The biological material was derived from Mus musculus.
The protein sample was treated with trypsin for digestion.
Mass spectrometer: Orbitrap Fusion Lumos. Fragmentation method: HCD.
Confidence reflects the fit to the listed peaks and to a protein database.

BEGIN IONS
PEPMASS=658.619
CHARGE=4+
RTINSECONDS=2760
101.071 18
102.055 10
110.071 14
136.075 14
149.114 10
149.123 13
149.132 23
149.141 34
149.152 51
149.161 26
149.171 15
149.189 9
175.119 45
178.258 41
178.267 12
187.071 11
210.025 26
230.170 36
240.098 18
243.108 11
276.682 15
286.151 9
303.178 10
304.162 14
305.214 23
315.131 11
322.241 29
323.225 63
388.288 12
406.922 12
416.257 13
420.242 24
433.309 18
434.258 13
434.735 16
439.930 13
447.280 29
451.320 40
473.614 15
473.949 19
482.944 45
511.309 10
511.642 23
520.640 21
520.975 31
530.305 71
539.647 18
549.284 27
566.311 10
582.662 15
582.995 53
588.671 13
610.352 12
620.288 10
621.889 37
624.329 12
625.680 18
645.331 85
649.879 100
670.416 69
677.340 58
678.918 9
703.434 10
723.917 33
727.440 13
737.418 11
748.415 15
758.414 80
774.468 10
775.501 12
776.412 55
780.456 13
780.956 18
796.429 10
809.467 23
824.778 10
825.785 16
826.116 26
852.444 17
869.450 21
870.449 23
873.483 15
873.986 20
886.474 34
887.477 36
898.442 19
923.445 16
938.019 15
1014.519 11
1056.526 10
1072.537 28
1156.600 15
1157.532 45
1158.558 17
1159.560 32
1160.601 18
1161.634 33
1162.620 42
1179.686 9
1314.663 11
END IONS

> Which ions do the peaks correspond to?
y1: 175.119
y2: 303.178
y3: 416.257
y4: 530.305
y5: 645.331
y6: 758.414
y7: 886.474
y9: 1072.537
y11: 1314.663
b7³⁺: 439.930
b8²⁺: 723.917
b8³⁺: 482.944
b9²⁺: 780.456
b9³⁺: 520.640
b10³⁺: 539.647
b11²⁺: 873.483
b11³⁺: 582.662
y2-NH3: 286.151
y7-NH3: 869.450
y7-H2O²⁺: 434.735
internal GEQ: 315.131
Q immonium: 101.071
E immonium: 102.055
H immonium: 110.071
intact tag: 305.214
b9³⁺ iso1: 520.975
b9²⁺ iso1: 780.956
y7-NH3 iso1: 870.449
b11²⁺ iso1: 873.986
y7 iso1: 887.477

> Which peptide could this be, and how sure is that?
[TMTpro]-K[TMTpro]HADSVAELGEQIDNLQR
P(correct): 0.90
Competing matches: -

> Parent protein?
Myosin-2 (Myh2, G3UW82), residues 1202 to 1219; it is shared, with other genes numbering 5.

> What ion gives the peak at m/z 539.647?
The signal at m/z 539.647 corresponds to b10³⁺, namely the first 10 residues (KHADSVAELG), charge 3+.

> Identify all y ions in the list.
y1, y2, y3, y4, y5, y6, y7, y9 and y11.